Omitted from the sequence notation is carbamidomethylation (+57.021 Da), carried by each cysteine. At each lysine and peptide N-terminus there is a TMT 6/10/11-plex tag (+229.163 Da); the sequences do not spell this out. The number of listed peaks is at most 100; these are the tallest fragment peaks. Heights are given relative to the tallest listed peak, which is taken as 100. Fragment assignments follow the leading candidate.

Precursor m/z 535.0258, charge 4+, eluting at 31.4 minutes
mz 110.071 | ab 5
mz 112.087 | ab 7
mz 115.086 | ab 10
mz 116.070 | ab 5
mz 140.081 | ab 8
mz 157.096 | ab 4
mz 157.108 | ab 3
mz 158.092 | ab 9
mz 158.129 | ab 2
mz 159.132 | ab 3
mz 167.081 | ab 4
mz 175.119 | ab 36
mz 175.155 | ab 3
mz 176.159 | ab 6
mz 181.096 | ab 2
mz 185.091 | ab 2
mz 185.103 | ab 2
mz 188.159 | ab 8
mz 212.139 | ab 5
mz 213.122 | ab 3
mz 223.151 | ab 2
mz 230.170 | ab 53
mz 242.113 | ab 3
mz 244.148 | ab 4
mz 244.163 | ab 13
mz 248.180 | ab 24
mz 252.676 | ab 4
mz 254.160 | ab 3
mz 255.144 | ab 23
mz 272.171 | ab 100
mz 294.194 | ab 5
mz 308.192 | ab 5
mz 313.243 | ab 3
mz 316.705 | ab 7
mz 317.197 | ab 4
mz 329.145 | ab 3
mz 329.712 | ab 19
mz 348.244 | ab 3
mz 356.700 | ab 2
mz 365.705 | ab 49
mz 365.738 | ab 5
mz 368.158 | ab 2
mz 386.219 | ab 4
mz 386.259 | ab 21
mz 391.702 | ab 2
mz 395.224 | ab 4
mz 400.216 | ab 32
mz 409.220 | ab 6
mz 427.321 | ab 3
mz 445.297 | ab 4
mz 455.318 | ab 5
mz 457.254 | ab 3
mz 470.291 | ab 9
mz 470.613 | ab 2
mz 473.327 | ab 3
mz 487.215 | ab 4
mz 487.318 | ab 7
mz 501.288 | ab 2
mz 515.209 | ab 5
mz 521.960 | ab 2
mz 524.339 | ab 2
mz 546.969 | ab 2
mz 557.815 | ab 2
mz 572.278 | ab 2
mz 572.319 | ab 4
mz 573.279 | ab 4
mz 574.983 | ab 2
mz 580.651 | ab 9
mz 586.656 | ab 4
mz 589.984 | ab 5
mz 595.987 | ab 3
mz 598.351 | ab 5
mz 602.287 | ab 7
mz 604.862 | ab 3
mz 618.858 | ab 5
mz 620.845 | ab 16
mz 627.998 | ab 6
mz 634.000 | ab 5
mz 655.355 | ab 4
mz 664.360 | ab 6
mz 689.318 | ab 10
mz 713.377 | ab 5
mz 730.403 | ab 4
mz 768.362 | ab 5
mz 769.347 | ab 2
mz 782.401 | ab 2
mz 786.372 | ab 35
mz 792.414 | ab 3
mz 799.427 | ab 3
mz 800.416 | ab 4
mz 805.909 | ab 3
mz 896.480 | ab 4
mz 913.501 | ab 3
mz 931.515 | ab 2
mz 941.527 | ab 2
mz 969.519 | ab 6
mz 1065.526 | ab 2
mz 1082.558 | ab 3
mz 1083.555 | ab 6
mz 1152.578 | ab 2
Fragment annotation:
ion	m/z
y1	175.119
y2	272.171
y6	602.287
y7	689.318
y8	786.372
y9(2+)	572.319
y10(2+)	620.845
b2	487.318
b2(2+)	244.163
b3(2+)	308.192
b4	730.403
b4(2+)	365.705
y1-H2O	157.108
y1-NH3	158.092
y2-H2O	254.160
y2-NH3	255.144
y8-H2O	768.362
y8-NH3	769.347
y11-H3PO4(2+)	655.355
b2-NH3	470.291
b3-NH3	598.351
b4-NH3	713.377
b4-H2O(2+)	356.700
b5-H3PO4	799.427
b5-H3PO4(2+)	400.216
b6-H3PO4	896.480
internal-PS-CO	157.096
internal-PS-H2O	167.081
internal-PS	185.091
internal-PSG	242.113
internal-PSGS	329.145
internal-PK-CO	427.321
internal-PK	455.318
internal-PSGSGE	515.209
immonium R-NH3	112.087
intact tag	230.170
Interpretation: TRQDS[+79.9663]PKPSGSGEPR
Reliability: 0.99
Other possibilities: none found
PTMs: phosphorylation on S5
Chemical formula: C80[13C]8H148N25[15N]2O32P
Calculated mass: 2136.0730 Da
Precursor mass error: +0.5 ppm
Bonds covered: 10 of 14
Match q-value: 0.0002
Protein: Transcription factor HIVEP3 (HIVEP3, Q5T1R4)
Taxon: Homo sapiens
Observed mass: 2136.074 Da

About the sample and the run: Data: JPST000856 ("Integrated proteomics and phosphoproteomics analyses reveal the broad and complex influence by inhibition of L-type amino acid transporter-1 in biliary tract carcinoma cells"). The origin of the sample is Homo sapiens. Experimental condition: strain: KKU-213; material: biliary tract cancer cells; extract: IMAC phosphopeptide enrichment. Protease used: trypsin. Which instrument? Q Exactive.